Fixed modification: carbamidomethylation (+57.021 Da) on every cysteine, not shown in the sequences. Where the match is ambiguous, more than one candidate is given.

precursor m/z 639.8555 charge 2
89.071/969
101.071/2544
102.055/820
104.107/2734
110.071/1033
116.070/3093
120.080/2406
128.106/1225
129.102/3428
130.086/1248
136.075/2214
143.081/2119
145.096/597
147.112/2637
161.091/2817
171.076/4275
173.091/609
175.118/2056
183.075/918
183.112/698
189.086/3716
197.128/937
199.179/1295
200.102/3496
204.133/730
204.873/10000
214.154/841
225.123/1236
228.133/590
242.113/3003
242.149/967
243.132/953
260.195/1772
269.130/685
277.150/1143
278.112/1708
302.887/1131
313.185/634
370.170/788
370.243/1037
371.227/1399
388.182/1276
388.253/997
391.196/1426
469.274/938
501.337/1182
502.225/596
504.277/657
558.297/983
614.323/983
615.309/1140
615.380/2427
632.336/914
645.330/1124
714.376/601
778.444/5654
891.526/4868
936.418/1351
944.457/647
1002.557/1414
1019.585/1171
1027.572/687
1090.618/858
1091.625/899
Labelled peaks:
147.112: y1 +K
260.195: y2 +L
388.253: y3 +Q
501.337: y4 +L
615.380: y5 +N
778.444: y6 +Y
891.526: y7 +L
1019.585: y8 +Q
1090.618: y9 +A
189.086: b2 +ST
388.182: b4 +AQ
129.102: y1-H2O
130.086: y1-NH3
370.243: y3-H2O
371.227: y3-NH3
1002.557: y8-NH3
171.076: b2-H2O
242.113: b3-H2O
370.170: b4-H2O
161.091: a2
313.185: AQL internal
391.196: LYN internal
469.274: NLQL internal
504.277: LYNL internal
101.071: immonium Q
136.075: immonium Y
1091.625: y9 isotope
Match: STAQLYNLQLK
P(correct): 0.99
Modified residues: none
Elemental formula: C57H95N15O18
Theoretical neutral mass: 1277.6980 Da
Precursor mass error: -1.2 ppm
Bond coverage: 9 of 10
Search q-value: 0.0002
Neutral mass: 1277.696 Da

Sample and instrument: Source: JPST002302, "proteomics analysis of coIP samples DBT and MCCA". Source organism: Mus musculus. Sample conditions: genotype: wild type; treatment: anti-DBT antibody pull-down. enzyme=trypsin. For these measurements the instrument was Q Exactive and fragmentation was done by HCD.